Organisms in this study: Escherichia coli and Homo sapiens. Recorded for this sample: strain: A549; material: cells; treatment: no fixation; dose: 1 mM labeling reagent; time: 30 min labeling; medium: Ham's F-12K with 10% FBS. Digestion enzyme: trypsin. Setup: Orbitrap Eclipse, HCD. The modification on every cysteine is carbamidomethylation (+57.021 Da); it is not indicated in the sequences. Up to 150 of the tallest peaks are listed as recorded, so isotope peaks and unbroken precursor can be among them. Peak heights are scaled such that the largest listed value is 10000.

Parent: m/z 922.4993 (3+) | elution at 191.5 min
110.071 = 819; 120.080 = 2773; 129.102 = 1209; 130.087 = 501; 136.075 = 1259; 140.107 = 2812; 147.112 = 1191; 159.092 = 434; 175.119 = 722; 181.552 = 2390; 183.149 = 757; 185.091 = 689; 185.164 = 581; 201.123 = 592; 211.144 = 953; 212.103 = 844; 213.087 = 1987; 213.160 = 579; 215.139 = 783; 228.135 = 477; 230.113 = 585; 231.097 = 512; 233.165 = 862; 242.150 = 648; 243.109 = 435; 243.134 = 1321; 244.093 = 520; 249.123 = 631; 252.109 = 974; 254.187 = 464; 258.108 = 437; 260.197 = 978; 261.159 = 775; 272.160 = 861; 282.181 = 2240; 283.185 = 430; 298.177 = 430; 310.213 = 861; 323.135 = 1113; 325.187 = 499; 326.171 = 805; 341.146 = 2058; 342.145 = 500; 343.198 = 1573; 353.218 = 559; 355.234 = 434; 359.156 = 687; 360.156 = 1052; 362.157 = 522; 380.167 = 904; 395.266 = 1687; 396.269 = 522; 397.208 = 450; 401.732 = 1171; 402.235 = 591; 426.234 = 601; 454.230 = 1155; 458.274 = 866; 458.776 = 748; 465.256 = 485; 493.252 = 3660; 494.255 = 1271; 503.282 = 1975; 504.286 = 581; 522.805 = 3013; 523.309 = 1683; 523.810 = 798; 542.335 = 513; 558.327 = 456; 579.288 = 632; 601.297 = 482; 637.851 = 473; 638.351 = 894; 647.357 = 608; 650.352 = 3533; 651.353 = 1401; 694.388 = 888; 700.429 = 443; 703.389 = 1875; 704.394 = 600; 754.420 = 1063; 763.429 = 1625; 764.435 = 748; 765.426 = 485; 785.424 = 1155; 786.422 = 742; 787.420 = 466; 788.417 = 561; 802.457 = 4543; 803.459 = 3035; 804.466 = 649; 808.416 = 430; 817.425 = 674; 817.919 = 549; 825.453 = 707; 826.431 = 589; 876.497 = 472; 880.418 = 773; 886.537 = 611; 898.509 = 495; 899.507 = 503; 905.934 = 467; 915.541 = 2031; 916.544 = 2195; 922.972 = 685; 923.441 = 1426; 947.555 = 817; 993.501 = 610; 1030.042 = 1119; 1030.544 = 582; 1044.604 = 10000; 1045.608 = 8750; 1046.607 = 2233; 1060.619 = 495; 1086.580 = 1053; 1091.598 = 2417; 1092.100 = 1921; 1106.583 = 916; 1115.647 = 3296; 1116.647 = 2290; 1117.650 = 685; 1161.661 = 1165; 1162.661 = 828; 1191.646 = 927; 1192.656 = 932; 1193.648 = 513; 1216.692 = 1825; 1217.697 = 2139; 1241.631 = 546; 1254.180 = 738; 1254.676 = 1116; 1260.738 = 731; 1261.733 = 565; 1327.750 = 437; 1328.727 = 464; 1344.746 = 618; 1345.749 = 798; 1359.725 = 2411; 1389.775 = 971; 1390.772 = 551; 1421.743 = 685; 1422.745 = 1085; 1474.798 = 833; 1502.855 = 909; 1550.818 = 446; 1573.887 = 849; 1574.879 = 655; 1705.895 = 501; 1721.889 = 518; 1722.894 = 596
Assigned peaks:
- 147.112: y1+ +K
- 260.197: y2+ +I
- 503.282: y5+ +GGE
- 650.352: y6+ +F
- 763.429: y7+ +I
- 947.555: y8+ +K[+56.0262]
- 1115.647: y10+ +AP
- 558.327: y10++
- 1216.692: y11+ +T
- 1344.746: y12+ +Q
- 252.109: b2+ +HN
- 380.167: b3+ +Q
- 493.252: b4+ +L
- 703.389: b6+ +PL
- 802.457: b7+ +V
- 401.732: b7++
- 915.541: b8+ +I
- 458.274: b8++
- 1191.646: b10+ +EF
- 1421.743: b12+ +TE
- 1721.889: b15+ +QTA
- 129.102: y1-H2O+
- 130.087: y1-NH3+
- 362.157: b3-H2O+
- 785.424: b7-NH3+
- 898.509: b8-NH3+
- 637.851: b11-H2O++
- 465.256: a4+
- 183.149: LP-CO internal
- 185.164: LV-CO internal
- 211.144: LP internal
- 212.103: QT-H2O internal
- 213.087: TE-H2O internal
- 213.160: LV internal
- 215.139: IE-CO internal
- 230.113: QT internal
- 231.097: TE internal
- 233.165: IF-CO internal
- 242.150: QL internal
- 243.109: NQ internal
- 243.134: IE internal
- 244.093: GGE internal
- 249.123: FT internal
- 254.187: PK[+56.0262]-CO internal
- 258.108: EQ internal
- 261.159: IF internal
- 282.181: PK[+56.0262] internal
- 310.213: PLV internal
- 341.146: TEQ-H2O internal
- 353.218: APK[+56.0262] internal
- 359.156: TEQ internal
- 395.266: PK[+56.0262]I internal
- 542.335: PK[+56.0262]IF internal
- 110.071: H immonium
- 120.080: F immonium
- 283.185: PK[+56.0262] internal isotope
- 342.145: TEQ-H2O internal isotope
- 396.269: PK[+56.0262]I internal isotope
- 402.235: b7++ isotope
- 458.776: b8++ isotope
- 494.255: b4+ isotope
- 504.286: y5+ isotope
- 651.353: y6+ isotope
- 704.394: b6+ isotope
- 764.435: y7+ isotope
- 786.422: b7-NH3+ isotope
- 787.420: b7-NH3+ 2nd isotope
- 803.459: b7+ isotope
- 804.466: b7+ 2nd isotope
- 899.507: b8-NH3+ isotope
- 916.544: b8+ isotope
- 1116.647: y10+ isotope
- 1117.650: y10+ 2nd isotope
- 1192.656: b10+ isotope
- 1217.697: y11+ isotope
- 1345.749: y12+ isotope
- 1422.745: b12+ isotope
- 1722.894: b15+ isotope
Sequence: HNQLPLVIEFTEQTAPK[+56.0262]IFGGEIK
Confidence: fairly high, 90%
Other possibilities: nothing close
Modified residues: propionylation on K17; Error: -1.4 ppm; Intensity explained: 52%; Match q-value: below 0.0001; Measured neutral mass: 2764.476 Da